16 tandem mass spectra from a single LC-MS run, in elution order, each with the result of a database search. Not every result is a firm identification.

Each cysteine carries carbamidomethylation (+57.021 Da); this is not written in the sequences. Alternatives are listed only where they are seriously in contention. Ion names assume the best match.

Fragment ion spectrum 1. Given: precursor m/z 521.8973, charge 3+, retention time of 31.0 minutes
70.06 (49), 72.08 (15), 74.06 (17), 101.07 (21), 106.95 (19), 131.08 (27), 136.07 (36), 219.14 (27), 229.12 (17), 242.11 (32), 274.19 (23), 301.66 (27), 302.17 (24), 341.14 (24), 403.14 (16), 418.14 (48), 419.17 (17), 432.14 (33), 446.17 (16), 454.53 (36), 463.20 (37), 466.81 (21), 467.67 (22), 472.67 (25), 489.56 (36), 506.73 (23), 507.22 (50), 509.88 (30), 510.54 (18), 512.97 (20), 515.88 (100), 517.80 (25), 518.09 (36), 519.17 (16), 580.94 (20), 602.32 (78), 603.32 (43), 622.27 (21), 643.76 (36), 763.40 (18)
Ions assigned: 515.88 (precursor-H2O+++), 602.32 (y6+), 70.06 (immonium P), 136.07 (immonium Y), 242.11 (b3-H2O+), 131.08 (a2+), 301.66 (y6++), 506.73 (y10++), 74.06 (immonium T), 72.08 (immonium V)
Peptide matches: {"SATYESGEVPTGTAR + a potassium ion in place of a proton (+37.956 Da) (site open)": 0.30}
Neutral mass: 1562.670 Da

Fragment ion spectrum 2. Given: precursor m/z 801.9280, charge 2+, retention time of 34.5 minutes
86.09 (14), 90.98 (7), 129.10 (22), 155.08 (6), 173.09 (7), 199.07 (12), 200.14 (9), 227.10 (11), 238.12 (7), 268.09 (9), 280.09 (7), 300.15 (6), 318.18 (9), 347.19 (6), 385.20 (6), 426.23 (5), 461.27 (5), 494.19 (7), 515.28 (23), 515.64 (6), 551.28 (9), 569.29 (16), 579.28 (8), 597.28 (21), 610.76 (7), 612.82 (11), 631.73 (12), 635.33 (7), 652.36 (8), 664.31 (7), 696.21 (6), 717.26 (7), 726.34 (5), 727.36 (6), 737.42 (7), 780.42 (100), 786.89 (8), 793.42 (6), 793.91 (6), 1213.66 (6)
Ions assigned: 129.10 (y1-H2O+), 86.09 (immonium L/I), 200.14 (y2-H2O+), 737.42 (y13++), 793.42 (precursor-NH3++), 727.36 (b6+), 347.19 (y3+)
Peptide matches: {"EREQALSSAK(+43.01)LEAK": 0.35}
Neutral mass: 1601.841 Da

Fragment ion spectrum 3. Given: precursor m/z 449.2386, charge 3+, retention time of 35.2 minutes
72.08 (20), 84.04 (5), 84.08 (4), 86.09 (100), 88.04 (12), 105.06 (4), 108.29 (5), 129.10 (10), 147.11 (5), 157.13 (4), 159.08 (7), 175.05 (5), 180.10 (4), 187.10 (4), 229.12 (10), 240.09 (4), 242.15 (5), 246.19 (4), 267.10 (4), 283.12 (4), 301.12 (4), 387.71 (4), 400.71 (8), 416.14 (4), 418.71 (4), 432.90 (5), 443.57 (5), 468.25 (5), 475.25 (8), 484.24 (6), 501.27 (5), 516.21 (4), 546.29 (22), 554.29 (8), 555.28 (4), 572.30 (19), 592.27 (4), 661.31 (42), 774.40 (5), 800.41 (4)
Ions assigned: 86.09 (immonium L/I), 661.31 (y6+), 546.29 (y5+), 72.08 (immonium V), 572.30 (b5+), 129.10 (y1-H2O+), 229.12 (int(LD)), 475.25 (y4+), 400.71 (b7++), 554.29 (b5-H2O+), 484.24 (b4-NH3+), 84.04 (immonium E-H2O), 501.27 (b4+), 774.40 (y7+), 147.11 (y1+), 555.28 (b5-NH3+), 246.19 (y2+), 84.08 (immonium K-NH3), 301.12 (int(DAN)), 800.41 (b7+), 387.71 (y7++)
Peptide matches: {"(+43.01)-VTKEALDANDVK": 0.55, "VTK(+43.01)EALDANDVK": 0.35}
Neutral mass: 1344.694 Da

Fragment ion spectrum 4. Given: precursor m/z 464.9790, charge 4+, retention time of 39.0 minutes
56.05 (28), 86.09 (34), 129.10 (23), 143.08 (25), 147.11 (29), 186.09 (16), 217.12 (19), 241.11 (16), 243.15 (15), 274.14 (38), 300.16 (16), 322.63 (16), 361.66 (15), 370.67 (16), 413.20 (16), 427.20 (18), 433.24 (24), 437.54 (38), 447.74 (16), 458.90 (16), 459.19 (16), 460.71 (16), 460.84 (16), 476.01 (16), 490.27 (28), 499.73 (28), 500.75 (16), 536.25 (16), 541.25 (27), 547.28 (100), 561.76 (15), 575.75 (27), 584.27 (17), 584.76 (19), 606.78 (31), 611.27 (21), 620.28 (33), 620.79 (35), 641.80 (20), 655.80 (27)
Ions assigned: none made
Peptide matches: no peptide assigned
Neutral mass: 1855.887 Da

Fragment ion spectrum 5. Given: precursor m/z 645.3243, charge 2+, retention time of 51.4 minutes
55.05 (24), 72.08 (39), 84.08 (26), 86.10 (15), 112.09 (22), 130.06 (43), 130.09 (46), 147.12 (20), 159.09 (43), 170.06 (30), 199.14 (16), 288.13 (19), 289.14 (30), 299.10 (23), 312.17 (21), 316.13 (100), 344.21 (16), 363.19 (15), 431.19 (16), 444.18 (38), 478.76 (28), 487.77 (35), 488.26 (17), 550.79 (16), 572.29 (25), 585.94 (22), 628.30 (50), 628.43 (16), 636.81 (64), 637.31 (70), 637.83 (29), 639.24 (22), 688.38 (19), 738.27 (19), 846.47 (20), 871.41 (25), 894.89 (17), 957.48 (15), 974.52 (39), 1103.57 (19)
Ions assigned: 316.13 (b2+), 637.31 (precursor-NH3++ isotope), 636.81 (precursor-NH3++), 130.09 (y1-NH3+), 159.09 (immonium W), 72.08 (immonium V), 974.52 (y9+), 444.18 (b3+), 487.77 (y9++), 478.76 (y9-H2O++), 846.47 (y8+), 288.13 (a2+), 688.38 (y6+), 1103.57 (y10+), 86.10 (immonium L/I), 957.48 (y9-NH3+)
Peptide matches: {"WEQGTS(+27.99)VDIVK": 0.35}
Neutral mass: 1288.634 Da

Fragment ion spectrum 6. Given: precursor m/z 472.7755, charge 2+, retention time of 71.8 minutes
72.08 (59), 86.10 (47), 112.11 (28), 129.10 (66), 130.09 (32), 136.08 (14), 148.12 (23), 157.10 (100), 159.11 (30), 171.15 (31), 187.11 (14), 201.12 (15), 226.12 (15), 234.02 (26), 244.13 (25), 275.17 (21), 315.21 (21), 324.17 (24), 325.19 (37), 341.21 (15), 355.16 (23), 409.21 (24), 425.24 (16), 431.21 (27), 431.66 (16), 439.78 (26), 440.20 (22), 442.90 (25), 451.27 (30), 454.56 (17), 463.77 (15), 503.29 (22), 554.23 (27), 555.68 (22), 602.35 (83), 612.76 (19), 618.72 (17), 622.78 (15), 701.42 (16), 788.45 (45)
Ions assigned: 157.10 (b1+), 602.35 (y6+), 129.10 (a1+), 72.08 (immonium V), 86.10 (immonium L/I), 788.45 (y8+), 325.19 (b3-H2O+), 130.09 (y1-NH3+), 244.13 (b2+), 503.29 (y5+), 275.17 (y3+), 701.42 (y7+), 226.12 (b2-H2O+), 201.12 (y2-NH3+), 463.77 (precursor-H2O++)
Peptide matches: {"(+43.01)-LSVVIDGAK": 0.85}
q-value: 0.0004 | Neutral mass: 943.536 Da

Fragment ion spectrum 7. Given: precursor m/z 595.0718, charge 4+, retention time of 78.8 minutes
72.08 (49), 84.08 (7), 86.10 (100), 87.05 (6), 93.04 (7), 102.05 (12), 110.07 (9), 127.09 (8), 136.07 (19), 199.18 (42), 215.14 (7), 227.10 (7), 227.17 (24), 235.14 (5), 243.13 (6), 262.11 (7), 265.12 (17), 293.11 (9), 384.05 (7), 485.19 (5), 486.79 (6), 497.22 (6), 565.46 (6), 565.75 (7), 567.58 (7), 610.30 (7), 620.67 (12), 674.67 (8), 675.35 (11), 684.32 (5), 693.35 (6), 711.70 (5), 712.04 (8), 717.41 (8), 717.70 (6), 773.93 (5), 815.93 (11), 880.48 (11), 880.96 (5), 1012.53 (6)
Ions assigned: none made
Peptide matches: not identified
Neutral mass: 2376.258 Da

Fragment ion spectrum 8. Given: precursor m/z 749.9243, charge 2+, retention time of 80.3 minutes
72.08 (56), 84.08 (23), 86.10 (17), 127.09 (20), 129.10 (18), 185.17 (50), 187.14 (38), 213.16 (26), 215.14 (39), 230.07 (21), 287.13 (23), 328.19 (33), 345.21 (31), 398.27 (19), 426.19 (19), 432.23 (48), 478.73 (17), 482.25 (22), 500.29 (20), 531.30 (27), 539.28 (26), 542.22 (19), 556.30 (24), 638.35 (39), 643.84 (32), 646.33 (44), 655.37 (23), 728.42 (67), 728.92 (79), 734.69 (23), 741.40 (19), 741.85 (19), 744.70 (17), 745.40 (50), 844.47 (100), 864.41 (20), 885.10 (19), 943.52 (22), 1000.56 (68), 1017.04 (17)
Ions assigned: 844.47 (y7+), 1000.56 (y9+), 72.08 (immonium V), 185.17 (a2+), 745.40 (y6+), 432.23 (y3+), 646.33 (y5+), 638.35 (b6-NH3+), 328.19 (b3+), 643.84 (y11++), 531.30 (y4+), 213.16 (b2+), 539.28 (b5-NH3+), 556.30 (b5+), 655.37 (b6+), 943.52 (y8+), 482.25 (b4-NH3+), 741.40 (precursor-NH3++), 86.10 (immonium L/I)
Peptide matches: {"VLDK(+43.01)GVVVDVWAR": 0.90}
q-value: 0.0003 | Neutral mass: 1497.834 Da

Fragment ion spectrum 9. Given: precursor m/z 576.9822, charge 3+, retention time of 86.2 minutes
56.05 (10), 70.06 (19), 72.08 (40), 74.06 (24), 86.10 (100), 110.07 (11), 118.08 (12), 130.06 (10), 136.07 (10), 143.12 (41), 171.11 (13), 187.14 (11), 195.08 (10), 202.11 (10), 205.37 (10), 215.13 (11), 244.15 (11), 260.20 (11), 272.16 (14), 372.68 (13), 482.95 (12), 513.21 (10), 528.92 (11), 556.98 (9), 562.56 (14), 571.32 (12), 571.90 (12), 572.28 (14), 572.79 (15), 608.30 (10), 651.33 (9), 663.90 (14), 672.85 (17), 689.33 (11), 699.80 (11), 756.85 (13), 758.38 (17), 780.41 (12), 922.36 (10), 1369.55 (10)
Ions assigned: none made
Peptide matches: no confident match
Neutral mass: 1727.925 Da

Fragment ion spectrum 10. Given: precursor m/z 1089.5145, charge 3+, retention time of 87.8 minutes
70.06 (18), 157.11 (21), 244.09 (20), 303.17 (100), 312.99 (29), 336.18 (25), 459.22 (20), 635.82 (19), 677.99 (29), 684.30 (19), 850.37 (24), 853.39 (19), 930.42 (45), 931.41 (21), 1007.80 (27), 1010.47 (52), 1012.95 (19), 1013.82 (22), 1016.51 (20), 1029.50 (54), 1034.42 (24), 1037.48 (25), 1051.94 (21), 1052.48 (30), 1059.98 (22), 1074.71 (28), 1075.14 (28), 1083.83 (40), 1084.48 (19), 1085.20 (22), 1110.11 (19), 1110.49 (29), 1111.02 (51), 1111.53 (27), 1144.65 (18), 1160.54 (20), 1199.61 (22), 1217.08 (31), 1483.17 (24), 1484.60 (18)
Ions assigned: 303.17 (y2+), 1029.50 (y9+), 1010.47 (y19++), 930.42 (y8+), 1083.83 (precursor-NH3+++), 1110.49 (y21++), 1111.53 (y10-NH3+), 1059.98 (y20++), 1199.61 (y11+), 931.41 (b8-NH3+), 157.11 (y1-H2O+), 459.22 (b4-H2O+), 635.82 (y12++), 70.06 (immonium P)
Peptide matches: {"LDTFDNELVTVPNSDLANAAVVNNVANDQR with a calcium ion in place of two protons (+37.947 Da) (unlocalised)": 0.40}
Neutral mass: 3265.522 Da

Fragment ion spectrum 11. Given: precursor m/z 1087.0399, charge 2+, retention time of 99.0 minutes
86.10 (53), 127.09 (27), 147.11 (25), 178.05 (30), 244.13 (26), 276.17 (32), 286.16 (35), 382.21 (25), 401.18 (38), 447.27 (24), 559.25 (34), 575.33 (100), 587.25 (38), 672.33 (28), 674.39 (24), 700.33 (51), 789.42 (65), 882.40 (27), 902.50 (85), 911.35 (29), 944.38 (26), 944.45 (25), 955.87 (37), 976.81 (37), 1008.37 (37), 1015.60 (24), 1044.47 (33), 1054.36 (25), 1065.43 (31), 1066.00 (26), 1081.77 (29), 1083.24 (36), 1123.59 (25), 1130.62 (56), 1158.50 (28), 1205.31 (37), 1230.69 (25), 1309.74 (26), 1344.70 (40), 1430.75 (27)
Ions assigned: 575.33 (y5+), 902.50 (y8+), 789.42 (y7+), 1130.62 (y10+), 86.10 (immonium L/I), 700.33 (b6+), 1344.70 (y12+), 587.25 (b5+), 401.18 (b3+), 286.16 (b2+), 559.25 (a5+), 1158.50 (b10+), 672.33 (a6+), 447.27 (y3+), 674.39 (y6+), 1015.60 (y9+)
Peptide matches: {"VWDDALEDVDLLDVGAK(+43.01)TR": 0.90}
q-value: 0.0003 | Neutral mass: 2172.065 Da

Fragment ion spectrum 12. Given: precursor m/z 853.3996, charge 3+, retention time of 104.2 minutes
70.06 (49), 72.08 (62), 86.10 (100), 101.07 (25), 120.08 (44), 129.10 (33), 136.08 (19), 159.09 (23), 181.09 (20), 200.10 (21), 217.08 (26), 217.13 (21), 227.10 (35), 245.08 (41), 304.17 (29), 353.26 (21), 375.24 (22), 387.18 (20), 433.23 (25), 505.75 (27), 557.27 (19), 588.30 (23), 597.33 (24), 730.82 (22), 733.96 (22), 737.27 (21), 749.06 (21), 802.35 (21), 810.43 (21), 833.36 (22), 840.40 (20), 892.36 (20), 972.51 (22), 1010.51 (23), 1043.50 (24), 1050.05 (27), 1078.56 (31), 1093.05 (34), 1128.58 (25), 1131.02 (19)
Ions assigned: none made
Peptide matches: unknown
Neutral mass: 2557.177 Da

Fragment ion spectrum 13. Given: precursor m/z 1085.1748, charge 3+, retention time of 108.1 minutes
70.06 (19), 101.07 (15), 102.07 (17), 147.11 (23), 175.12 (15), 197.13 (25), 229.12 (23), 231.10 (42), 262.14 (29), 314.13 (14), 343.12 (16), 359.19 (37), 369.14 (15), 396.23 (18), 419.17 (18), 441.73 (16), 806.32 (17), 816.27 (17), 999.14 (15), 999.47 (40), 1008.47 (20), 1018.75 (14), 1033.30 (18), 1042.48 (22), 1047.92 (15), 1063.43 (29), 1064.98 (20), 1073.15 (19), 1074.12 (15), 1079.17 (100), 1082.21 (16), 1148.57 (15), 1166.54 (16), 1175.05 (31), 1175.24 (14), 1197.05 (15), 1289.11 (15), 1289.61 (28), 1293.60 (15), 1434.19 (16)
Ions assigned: none made
Peptide matches: no confident match
Neutral mass: 3252.503 Da

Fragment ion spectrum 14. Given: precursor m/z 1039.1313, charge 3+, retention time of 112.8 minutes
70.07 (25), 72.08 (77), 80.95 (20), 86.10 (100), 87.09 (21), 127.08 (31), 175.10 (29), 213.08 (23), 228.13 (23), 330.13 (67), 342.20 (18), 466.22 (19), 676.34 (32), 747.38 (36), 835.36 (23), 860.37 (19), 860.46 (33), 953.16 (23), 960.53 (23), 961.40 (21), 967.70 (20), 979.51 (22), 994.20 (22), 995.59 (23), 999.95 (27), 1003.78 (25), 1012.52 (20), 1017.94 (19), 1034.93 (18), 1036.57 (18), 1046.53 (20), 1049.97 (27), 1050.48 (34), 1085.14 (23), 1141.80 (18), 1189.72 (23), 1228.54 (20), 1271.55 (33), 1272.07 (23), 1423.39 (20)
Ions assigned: 86.10 (immonium L/I), 72.08 (immonium V), 330.13 (b3+), 747.38 (y6+), 860.46 (y7+), 676.34 (y5+), 1049.97 (y19++), 70.07 (immonium P), 213.08 (int(PD)), 1046.53 (y9+)
Peptide matches: {"VDDIMSNELTTIDPDADAMDAIALMQER plus a sodium ion in place of a proton (+21.982 Da), site not determined": 0.40}
Neutral mass: 3114.372 Da

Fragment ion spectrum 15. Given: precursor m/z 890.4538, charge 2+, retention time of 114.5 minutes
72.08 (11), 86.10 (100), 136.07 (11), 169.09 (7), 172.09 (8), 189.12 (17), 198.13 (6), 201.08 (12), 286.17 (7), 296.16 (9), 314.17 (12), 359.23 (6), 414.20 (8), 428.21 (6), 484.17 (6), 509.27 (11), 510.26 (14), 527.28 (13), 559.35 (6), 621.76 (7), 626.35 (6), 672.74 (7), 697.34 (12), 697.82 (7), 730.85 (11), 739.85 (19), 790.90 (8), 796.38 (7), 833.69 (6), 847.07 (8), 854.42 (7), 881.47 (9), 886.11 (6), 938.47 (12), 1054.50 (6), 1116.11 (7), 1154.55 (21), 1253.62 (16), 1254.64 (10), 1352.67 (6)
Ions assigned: 86.10 (immonium L/I), 1154.55 (y11+), 189.12 (y2+), 1253.62 (y12+), 510.26 (b5-NH3+), 527.28 (b5+), 938.47 (y9+), 314.17 (b3+), 201.08 (b2+), 509.27 (b5-H2O+), 72.08 (immonium V), 296.16 (b3-H2O+), 286.17 (a3+), 359.23 (y4+), 1352.67 (y13+), 559.35 (y6+), 626.35 (b6+), 428.21 (b4+)
Peptide matches: {"EAINVVTDEIDSLGLLG with a sodium ion in place of a proton (+21.982 Da) (unlocalised)": 0.90}
Neutral mass: 1778.893 Da

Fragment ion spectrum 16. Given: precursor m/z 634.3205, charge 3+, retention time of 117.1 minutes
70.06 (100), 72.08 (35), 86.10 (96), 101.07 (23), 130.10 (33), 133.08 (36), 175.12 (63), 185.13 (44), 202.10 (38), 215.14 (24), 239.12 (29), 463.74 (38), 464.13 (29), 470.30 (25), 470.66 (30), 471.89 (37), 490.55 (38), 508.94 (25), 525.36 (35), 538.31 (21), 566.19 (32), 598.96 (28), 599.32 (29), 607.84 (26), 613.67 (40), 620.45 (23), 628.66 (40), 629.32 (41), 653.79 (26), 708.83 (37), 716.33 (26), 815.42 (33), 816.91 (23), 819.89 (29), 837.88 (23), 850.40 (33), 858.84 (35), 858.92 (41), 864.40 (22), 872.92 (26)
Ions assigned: none made
Peptide matches: not identified
Neutral mass: 1899.940 Da

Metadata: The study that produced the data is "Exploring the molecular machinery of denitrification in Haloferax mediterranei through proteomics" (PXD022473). The sample was sourced from Haloferax mediterranei ATCC 33500. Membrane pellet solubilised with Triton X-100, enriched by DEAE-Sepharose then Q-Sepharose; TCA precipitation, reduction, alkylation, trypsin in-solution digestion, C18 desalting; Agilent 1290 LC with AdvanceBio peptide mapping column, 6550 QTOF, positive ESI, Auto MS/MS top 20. Experimental condition: strain: R-4 (ATCC 33500); material: membrane fraction (detergent micelles); genotype: wild type; treatment: anaerobic with 50 mM nitrate (denitrifying); time: 6 days anaerobic incubation; medium: 20% salt water with 0.5% yeast extract; extract: Triton X-100 solubilised membrane proteins; method: reversed-phase peptide LC, positive ESI QTOF, Auto MS/MS. The protein sample was treated with trypsin for digestion. Which fragmentation method? CID.